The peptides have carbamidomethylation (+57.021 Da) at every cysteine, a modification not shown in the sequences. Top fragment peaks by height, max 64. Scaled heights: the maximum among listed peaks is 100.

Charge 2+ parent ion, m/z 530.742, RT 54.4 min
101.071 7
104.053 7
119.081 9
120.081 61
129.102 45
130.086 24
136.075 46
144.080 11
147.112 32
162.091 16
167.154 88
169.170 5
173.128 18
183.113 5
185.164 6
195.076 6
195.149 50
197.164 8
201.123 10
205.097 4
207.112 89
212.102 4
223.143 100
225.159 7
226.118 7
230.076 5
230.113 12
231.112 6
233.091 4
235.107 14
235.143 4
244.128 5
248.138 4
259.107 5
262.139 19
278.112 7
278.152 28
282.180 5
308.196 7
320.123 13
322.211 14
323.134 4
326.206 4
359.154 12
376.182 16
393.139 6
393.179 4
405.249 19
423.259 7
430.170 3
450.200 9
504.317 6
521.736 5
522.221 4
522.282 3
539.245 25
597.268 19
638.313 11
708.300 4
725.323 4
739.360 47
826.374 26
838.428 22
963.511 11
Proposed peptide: SFTQFGDMK
Conf.: 99%
Next best: none found
Modifications: none
Intensity explained: 36%
Cleavages seen: 7 of 8
Order not fixed by the main ion series: S1-F2
Ion assignments:
101.071 7 imm Q
104.053 7 imm M
119.081 9 ?
120.081 61 imm F
129.102 45 y1-H2O
130.086 24 y1-NH3
136.075 46 ?
144.080 11 ?
147.112 32 y1
162.091 16 ?
167.154 88 ?
169.170 5 ?
173.128 18 ?
183.113 5 ?
185.164 6 ?
195.076 6 ?
195.149 50 ?
197.164 8 ?
201.123 10 ?
205.097 4 ?
207.112 89 a2
212.102 4 ?
223.143 100 ?
225.159 7 ?
226.118 7 ?
230.076 5 ?
230.113 12 ?
231.112 6 ?
233.091 4 ?
235.107 14 b2
235.143 4 ?
244.128 5 ?
248.138 4 ?
259.107 5 ?
262.139 19 ?
278.112 7 ?
278.152 28 y2
282.180 5 ?
308.196 7 ?
320.123 13 int FGD
322.211 14 ?
323.134 4 ?
326.206 4 ?
359.154 12 ?
376.182 16 ?
393.139 6 ?
393.179 4 y3
405.249 19 ?
423.259 7 ?
430.170 3 ?
450.200 9 y4
504.317 6 ?
521.736 5 parent-H2O++
522.221 4 ?
522.282 3 ?
539.245 25 ?
597.268 19 y5
638.313 11 ?
708.300 4 y6-NH3
725.323 4 y6
739.360 47 ?
826.374 26 y7
838.428 22 ?
963.511 11 ?

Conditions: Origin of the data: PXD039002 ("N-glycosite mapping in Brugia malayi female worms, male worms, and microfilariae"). This one is from Brugia malayi. Digestion enzyme: trypsin. Precursors were fragmented using HCD; instrument: Q Exactive.